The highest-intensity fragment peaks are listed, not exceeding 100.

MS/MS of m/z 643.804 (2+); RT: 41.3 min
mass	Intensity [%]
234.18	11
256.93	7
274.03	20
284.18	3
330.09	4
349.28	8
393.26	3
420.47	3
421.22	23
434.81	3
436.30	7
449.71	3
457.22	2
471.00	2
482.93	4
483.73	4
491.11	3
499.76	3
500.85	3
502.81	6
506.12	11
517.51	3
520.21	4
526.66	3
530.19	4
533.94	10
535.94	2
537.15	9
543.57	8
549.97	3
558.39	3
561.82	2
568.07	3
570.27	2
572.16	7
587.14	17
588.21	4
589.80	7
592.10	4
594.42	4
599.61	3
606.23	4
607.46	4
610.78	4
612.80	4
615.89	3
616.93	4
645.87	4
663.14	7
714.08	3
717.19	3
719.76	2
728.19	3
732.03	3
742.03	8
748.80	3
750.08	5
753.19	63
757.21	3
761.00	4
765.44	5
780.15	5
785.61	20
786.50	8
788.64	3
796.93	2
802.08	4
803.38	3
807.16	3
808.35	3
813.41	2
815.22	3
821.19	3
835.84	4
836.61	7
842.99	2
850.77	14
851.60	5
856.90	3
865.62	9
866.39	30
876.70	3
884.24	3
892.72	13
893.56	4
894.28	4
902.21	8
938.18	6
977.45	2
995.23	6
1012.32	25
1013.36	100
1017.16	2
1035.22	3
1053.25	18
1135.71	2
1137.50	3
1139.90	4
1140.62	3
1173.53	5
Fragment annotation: a3 = 234.18; y5 = 537.15
Best hit: SSSSSASRTSSSR [0.90]
PTMs: none; Calculated mass: 1285.5858 Da; Protein match: CLK4-associating serine/arginine rich protein (Clasrp, Q8CFC7); Residues: 377-389

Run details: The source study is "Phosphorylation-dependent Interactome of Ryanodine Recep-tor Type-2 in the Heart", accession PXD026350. Taxonomy: Mus musculus. The sample: material: heart ventricle lysate. The protein sample was treated with trypsin for digestion. Instrument: LTQ Orbitrap Discovery, CID. MS2 resolution: low (0.5 m/z tolerance).